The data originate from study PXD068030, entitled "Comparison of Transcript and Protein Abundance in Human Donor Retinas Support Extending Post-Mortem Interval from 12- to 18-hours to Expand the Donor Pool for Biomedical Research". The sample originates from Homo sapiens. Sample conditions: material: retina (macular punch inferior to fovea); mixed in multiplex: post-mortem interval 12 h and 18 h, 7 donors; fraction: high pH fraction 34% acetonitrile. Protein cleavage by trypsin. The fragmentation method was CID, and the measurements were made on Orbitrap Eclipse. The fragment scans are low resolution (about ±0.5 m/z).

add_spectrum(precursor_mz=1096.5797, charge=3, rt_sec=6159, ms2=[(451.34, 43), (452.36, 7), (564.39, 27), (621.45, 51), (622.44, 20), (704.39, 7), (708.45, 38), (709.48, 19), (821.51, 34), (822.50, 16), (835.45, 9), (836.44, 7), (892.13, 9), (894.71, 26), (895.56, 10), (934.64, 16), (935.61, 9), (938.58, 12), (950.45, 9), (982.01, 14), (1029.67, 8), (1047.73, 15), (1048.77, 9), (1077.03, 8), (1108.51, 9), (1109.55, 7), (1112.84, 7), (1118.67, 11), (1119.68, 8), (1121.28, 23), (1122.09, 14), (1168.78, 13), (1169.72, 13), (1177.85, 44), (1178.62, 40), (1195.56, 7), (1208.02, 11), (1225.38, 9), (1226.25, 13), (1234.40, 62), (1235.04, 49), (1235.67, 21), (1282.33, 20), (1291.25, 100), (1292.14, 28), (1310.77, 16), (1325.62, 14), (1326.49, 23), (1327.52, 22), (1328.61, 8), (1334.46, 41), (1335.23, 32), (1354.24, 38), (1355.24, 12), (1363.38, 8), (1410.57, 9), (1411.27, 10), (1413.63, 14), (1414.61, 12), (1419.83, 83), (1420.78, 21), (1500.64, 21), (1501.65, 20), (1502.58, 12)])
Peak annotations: y(1)+ 451.34 | y(1)+ 13C 452.36 | y(2)+ 564.39 | y(3)+ 621.45 | y(3)+ 13C 622.44 | b(4)+ 704.39 | y(4)+ 708.45 | y(4)+ 13C 709.48 | y(5)+ 821.51 | y(5)+ 13C 822.50 | b(5)+ 835.45 | b(15)++ 892.13 | y(15)++ 894.71 | y(6)+ 934.64 | y(6)+ 13C 935.61 | b(6)+ 950.45 | y(17)++ 982.01 | y(7)-H2O+ 1029.67 | y(7)+ 1047.73 | y(7)+ 13C 1048.77 | b(8)+ 1108.51 | b(8)+ 13C 1109.55 | y(8)+ 1118.67 | y(8)+ 13C 1119.68 | b(20)++ 1121.28 | b(21)-H2O++ 1168.78 | b(21)++ 1177.85 | b(9)+ 1195.56 | b(22)++ 1234.40 | b(10)+ 1326.49 | b(10)+ 13C 1327.52 | b(24)++ 1334.46 | b(11)+ 1413.63 | b(11)+ 13C 1414.61 | b(12)+ 1500.64 | b(12)+ 13C 1501.65
Best candidate: (tmtpro)-GTQLMN(deam)GTSMSSPNAC(cam)GGIALILSGLK(tmtpro) [95%]
Formula: C127[13C]14H241N33[15N]4O45S3; Theoretical neutral mass: 3286.7221 Da; Explained intensity: 54%; Bond coverage: 17 of 26; From protein: Tripeptidyl-peptidase 2 (TPP2, P29144); Organism: Homo sapiens; Order taken from the database: G1-L4, G7-T8, P13-A15, C16-I19